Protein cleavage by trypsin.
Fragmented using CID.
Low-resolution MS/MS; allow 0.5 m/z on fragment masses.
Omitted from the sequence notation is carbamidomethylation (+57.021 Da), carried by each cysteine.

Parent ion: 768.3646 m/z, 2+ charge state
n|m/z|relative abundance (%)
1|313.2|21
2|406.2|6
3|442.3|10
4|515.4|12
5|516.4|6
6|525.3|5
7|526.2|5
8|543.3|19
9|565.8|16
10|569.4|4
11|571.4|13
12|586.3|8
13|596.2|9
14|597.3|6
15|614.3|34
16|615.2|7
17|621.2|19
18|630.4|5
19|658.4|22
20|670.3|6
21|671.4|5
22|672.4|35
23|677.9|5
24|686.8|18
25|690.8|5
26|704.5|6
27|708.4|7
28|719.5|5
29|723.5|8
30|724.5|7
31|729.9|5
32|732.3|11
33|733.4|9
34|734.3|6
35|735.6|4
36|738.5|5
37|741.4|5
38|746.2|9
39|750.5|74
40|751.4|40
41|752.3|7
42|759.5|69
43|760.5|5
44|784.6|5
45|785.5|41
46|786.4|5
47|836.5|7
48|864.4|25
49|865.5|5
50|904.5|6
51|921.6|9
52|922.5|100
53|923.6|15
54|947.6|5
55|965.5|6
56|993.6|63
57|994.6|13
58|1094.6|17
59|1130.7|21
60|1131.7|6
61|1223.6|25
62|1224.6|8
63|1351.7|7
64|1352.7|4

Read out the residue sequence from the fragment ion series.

At charge 2+, a precursor m/z of 768.3646 gives a neutral mass of 1534.715 Da.

From a start of water plus a proton (19.018), the y ions read from the C-terminal end:
y2 313.2: +294.2 = possibly F + F, or F + M(+15.99), or M + Y, or M(+15.99) + M(+15.99) (order not shown)
y3 442.3: +129.1 = E
y4 571.4: +129.1 = E
y5 672.4: +101.0 = T
y6 785.5: +113.1 = L/I
y7 922.5: +137.0 = H
y8 993.6: +71.1 = A
y9 1130.7: +137.1 = H
Going from the last y ion to the whole peptide (MH+): 405.0 = a gap (residues unknown)

Beginning at a proton (1.007), read the b ions from the N-terminus:
b? 406.2: +405.2 = a gap (residues unknown)
b? 543.3: +137.1 = H
b? 614.3: +71.0 = A
b? 864.4: +250.1 = possibly H + L/I, or S + Y (order not shown)
b? 965.5: +101.1 = T
b? 1094.6: +129.1 = E
b? 1223.6: +129.0 = E
b? 1351.7: +128.1 = K/Q
Remainder from the last b ion to MH+ minus water: 166.0 = a gap (residues unknown)

So far the sequence reads [405.2]HAHLTEE(K/Q)[166.0], with masses in place of the unread parts. Leu and Ile weigh the same, so both are written L.

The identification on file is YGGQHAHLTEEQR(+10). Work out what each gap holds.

- YGGQ: calculated 405.165, observed 405.2
- R(+10): calculated 166.109, observed 166.0
Calculated mass 1534.715 Da; observed 1534.715 Da.

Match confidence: high, 99%
Labelled peaks:
y2 313.2
b4 406.2
y3 442.3
a5 515.4
b5-H2O 525.3
b5 543.3
y9²⁺ 565.8
y4 571.4
a6 586.3
b6 614.3
b6+i 615.2
y11²⁺ 658.4
y5 672.4
y12²⁺ 686.8
precursor-H2O²⁺ 759.5
y6 785.5
y6+i 786.4
a8 836.5
b8 864.4
b8+i 865.5
y7-H2O 904.5
y7 922.5
y7+i 923.6
b9-H2O 947.6
b9 965.5
y8 993.6
y8+i 994.6
b10 1094.6
y9 1130.7
y9+i 1131.7
b11 1223.6
b11+i 1224.6
b12 1351.7
b12+i 1352.7